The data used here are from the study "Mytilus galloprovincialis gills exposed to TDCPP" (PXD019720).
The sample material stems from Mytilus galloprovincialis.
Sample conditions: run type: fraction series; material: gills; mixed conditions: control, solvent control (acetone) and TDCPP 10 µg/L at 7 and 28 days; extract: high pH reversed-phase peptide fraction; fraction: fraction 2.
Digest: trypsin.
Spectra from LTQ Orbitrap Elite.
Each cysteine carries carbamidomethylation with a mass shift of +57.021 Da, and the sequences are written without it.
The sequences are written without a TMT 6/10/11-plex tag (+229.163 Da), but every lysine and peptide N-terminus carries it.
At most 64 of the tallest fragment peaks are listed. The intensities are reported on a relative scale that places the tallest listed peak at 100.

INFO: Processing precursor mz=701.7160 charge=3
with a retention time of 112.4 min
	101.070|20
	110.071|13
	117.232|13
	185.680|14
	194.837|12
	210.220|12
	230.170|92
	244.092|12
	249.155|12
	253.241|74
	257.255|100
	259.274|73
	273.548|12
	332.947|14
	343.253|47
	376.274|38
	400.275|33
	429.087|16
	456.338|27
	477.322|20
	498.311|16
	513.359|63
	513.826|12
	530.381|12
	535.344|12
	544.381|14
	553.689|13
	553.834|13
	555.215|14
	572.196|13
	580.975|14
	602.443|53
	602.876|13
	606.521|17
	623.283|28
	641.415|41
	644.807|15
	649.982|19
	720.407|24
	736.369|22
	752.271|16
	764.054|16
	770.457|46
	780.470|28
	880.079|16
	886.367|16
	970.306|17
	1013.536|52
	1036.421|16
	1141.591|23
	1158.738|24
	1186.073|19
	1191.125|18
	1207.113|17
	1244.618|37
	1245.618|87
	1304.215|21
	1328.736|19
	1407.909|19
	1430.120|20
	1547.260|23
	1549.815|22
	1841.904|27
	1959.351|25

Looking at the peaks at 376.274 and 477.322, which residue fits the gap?
Spacing 101.048 -> threonine (T), residue mass 101.048.

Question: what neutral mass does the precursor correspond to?
Subtract 1.00728 from the m/z and multiply the result by 3: 2102.126 Da.

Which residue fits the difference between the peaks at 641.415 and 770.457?
A residue mass of 129.043, that of glutamate (E), matches the observed gap of 129.042.

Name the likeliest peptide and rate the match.
  GLIQEQDQELNETK (98%)

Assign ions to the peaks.
tag ion	230.170
b3+	513.359
b7+	1013.536
b5+	770.457
b4+	641.415
y1+	376.274
b2+	400.275
y4+	720.407
b8+	1141.591
y2+	477.322
imm Q	101.070

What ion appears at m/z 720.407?
Ion: y4+. m/z: 720.407. Corresponds to the last 4 residues (NETK), charge 1+.